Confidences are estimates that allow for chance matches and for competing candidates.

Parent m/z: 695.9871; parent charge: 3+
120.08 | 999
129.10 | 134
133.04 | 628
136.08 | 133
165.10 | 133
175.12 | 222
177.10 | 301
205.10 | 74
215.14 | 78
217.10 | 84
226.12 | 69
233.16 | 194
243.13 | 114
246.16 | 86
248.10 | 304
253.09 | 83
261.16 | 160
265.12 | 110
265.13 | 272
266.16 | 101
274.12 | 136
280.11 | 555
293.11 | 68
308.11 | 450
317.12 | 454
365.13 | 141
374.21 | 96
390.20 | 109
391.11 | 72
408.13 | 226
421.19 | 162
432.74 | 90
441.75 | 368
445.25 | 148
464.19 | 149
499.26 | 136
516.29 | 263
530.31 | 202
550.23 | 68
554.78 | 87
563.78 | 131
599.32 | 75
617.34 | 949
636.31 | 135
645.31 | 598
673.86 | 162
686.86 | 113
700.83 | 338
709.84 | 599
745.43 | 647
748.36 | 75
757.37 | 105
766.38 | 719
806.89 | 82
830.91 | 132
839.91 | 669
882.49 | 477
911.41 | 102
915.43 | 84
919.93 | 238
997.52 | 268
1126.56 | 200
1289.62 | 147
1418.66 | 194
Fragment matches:
m/z 175.12: y1 +R
m/z 246.16: y2 +A
m/z 374.21: y3 +Q
m/z 445.25: y4 +A
m/z 516.29: y5 +A
m/z 617.34: y6 +T
m/z 745.43: y7 +K
m/z 882.49: y8 +H
m/z 441.75: y8++
m/z 997.52: y9 +D
m/z 499.26: y9++
m/z 1126.56: y10 +E
m/z 563.78: y10++
m/z 1289.62: y11 +Y
m/z 645.31: y11++
m/z 1418.66: y12 +E
m/z 709.84: y12++
m/z 766.38: y13++ +L
m/z 839.91: y14++ +F
m/z 919.93: y15++ +C[Carbamidomethyl]
m/z 248.10: b2 +[Carbamyl]-GF
m/z 408.13: b3 +C[Carbamidomethyl]
m/z 599.32: y6-H2O
m/z 432.74: y8-H2O++
m/z 554.78: y10-H2O++
m/z 636.31: y11-H2O++
m/z 700.83: y12-H2O++
m/z 757.37: y13-H2O++
m/z 830.91: y14-H2O++
m/z 911.41: y15-NH3++
m/z 215.14: int. LE-CO
m/z 233.16: int. FL-CO
m/z 243.13: int. LE
m/z 253.09: int. DH
m/z 261.16: int. FL
m/z 265.12: int. EY-CO
m/z 266.16: int. HK
m/z 280.11: int. FC[Carbamidomethyl]-CO
m/z 293.11: int. EY
m/z 308.11: int. FC[Carbamidomethyl]
m/z 390.20: int. FLE
m/z 421.19: int. C[Carbamidomethyl]FL
m/z 550.23: int. C[Carbamidomethyl]FLE
m/z 120.08: immonium F
m/z 133.04: immonium C(cam)
m/z 136.08: immonium Y
Peptide matches:
#1 [Carbamyl]-GFC[Carbamidomethyl]FLEYEDHKTAAQAR (0.99)
Elemental formula: C91H132N26O29S
Backbone bonds with an ion: 15 of 16
Source protein: Heterogeneous nuclear ribonucleoprotein Q (SYNCRIP, O60506)
Location: 287-303
Precursor neutral mass: 2084.939 Da
Stretches of unproven order: G1-F2

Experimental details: Sample organism: Homo sapiens. Sample conditions: clinical group: histologically normal; time: fetal; material: testis; extract: basic reversed-phase peptide fractionation; method: basic reversed-phase fractionation, LTQ Orbitrap Elite; fraction: 05. Enzymatic digestion was performed using trypsin. Peptides were fragmented with HCD.